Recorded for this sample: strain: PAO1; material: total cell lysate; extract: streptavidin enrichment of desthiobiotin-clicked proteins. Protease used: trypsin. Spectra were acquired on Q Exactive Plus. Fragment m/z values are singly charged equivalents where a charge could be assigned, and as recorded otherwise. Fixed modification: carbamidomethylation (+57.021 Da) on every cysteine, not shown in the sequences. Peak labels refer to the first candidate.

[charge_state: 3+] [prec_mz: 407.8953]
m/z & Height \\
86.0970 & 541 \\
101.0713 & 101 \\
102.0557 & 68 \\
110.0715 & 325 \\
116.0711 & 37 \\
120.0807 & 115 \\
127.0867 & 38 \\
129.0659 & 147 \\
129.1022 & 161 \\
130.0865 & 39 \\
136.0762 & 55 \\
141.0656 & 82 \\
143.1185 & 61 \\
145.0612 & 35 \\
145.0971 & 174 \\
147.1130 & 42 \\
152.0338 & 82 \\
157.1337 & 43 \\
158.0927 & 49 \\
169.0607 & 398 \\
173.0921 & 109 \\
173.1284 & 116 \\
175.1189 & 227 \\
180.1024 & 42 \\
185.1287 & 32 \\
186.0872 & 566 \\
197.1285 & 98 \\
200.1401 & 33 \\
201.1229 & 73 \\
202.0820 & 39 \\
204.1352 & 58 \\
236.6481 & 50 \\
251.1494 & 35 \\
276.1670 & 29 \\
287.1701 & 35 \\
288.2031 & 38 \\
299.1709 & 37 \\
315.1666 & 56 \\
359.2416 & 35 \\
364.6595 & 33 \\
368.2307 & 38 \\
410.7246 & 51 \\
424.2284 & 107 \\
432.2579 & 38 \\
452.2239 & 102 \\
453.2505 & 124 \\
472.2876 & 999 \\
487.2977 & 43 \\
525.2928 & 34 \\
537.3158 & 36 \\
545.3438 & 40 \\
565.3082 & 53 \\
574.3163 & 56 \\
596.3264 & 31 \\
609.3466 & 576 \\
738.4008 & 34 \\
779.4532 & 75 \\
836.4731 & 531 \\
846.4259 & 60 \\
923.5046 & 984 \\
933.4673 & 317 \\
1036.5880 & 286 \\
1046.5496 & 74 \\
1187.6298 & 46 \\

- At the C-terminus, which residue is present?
  Arginine, i.e. R.

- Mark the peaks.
  175.1189 -> y1 | 276.1670 -> y2 | 472.2876 -> y4 | 236.6481 -> y4^2 | 609.3466 -> y5 | 779.4532 -> y7 | 836.4731 -> y8 | 923.5046 -> y9 | 1036.5880 -> y10 | 186.0872 -> b2 | 299.1709 -> b3 | 424.2284 -> b9^2 | 453.2505 -> y9-H2O^2 | 574.3163 -> y11-NH3^2 | 169.0607 -> b2-NH3 | 158.0927 -> a2 | 145.0612 -> int(SG) | 173.1284 -> int(LS-CO) | 197.1285 -> int(PV) | 201.1229 -> int(LS) | 202.0820 -> int(SGG) | 251.1494 -> int(LH) | 315.1666 -> int(LSGG) | 86.0970 -> L/I immonium | 101.0713 -> Q immonium | 110.0715 -> H immonium

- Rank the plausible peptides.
  GQLSGGLHPVTR (99%)

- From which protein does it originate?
  Phenylalanine--tRNA ligase alpha subunit (pheS, Q9I0A3), residues 100 to 111.

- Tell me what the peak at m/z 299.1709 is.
  The peak at m/z 299.1709 comes from b3, that is, the first 3 residues (GQL), charge 1+.

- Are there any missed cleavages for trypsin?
  Count: 0.